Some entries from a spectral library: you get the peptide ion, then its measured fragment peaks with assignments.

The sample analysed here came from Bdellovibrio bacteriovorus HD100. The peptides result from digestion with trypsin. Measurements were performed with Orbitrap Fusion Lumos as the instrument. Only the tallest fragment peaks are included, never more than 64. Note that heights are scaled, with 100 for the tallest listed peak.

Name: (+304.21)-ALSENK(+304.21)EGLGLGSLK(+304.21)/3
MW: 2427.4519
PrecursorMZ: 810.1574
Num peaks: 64
226.82 23
230.17 22
232.18 7
233.18 12
305.21 16 whole tag
348.26 8 a1
376.25 28 b1
388.29 6
451.32 37 y1
489.33 18 b2
548.37 3 a3
564.40 13 y2
576.37 7 b3
612.38 3
626.38 8 b6(2+)
651.43 11 y3
676.90 6
677.41 8
690.90 19 b7(2+)
705.41 13 b4
708.46 41 y4
719.41 15 b8(2+)
761.96 12
775.95 16 b9(2+)
804.47 27 b10(2+)
861.01 12 b11(2+)
878.56 29 y6
919.54 4
924.03 5 b13-18(2+)
933.03 6 b13(2+)
933.54 9 b13(2+) M+1
970.57 7 y13(2+)
971.07 10 y13(2+) M+1
990.07 9
991.65 7 y7
999.09 3
1027.11 6 y14(2+)
1027.61 12 y14(2+) M+1
1048.67 20 y8
1062.63 7
1091.63 4
1098.65 5
1100.65 12
1134.17 40
1134.67 100
1136.67 63
1220.66 5
1225.68 3
1380.81 3 b7
1390.77 5
1395.79 4
1465.71 4
1564.90 3
1964.12 4
2036.16 4
2045.18 3
2090.18 5
2097.20 3
2106.18 10
2107.19 19
2114.22 10
2115.21 17
2118.21 10
2119.22 17
Chance of being right: 99%

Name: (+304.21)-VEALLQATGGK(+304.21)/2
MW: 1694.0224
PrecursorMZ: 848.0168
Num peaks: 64
226.82 100
230.17 12
285.13 8
305.21 27 whole tag
388.29 7
404.28 17 b1
418.30 14
451.32 24 y1
459.76 11
477.07 6
508.34 8 y2
522.36 11
523.36 11
533.33 14 b2
565.36 16 y3
590.38 6
591.38 8
603.38 6
604.36 26 b3
623.40 7
666.41 20 y4
669.86 6
682.35 6
682.85 14
689.45 7 a4
705.41 14
706.41 17
717.44 35 b4
737.45 25 y5
742.38 7
742.89 13
745.39 8
756.38 6
799.44 5
816.43 14
830.52 25 b5
834.47 10
835.47 14
839.01 9 parent-18(2+)
865.51 17 y6
915.52 7
916.53 15
917.52 7
935.53 8
936.52 12
958.59 11 b6
978.59 12 y7
1029.62 20 b7
1063.58 11
1064.58 15
1091.67 10 y8
1130.67 7 b8
1156.15 7
1162.71 6 y9
1177.69 7
1190.62 7
1194.14 8
1226.64 9
1227.65 14
1228.65 16
1533.89 19
1534.90 30
1537.91 24
1539.92 7
Chance of being right: 99%

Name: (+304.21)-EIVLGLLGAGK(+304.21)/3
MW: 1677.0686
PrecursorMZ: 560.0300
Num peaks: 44
171.11 5 int. LG
211.14 2
226.81 2
226.83 9
230.17 2
233.18 2
284.20 2 int. LGL
305.21 3 whole tag
323.71 7
375.24 1 y5(2+)
380.25 10
388.29 2
406.26 1 a1
408.76 17
410.75 3
418.30 2
434.26 10 b1
451.32 12 y1
465.30 3
475.32 2
507.34 3
508.34 48 y2
519.35 3 a2
546.34 2
547.34 25 b2
579.38 17 y3
590.39 1
618.42 3 a3
628.40 2 b3-18
635.40 4
636.40 65 y4
638.38 7
645.41 3
646.41 51 b3
737.45 3
749.48 7 y5
759.49 14 b4
815.51 5
816.51 100 b5
820.49 4
838.50 4
901.60 5 a6
928.60 1
929.60 28 b6
Chance of being right: 99%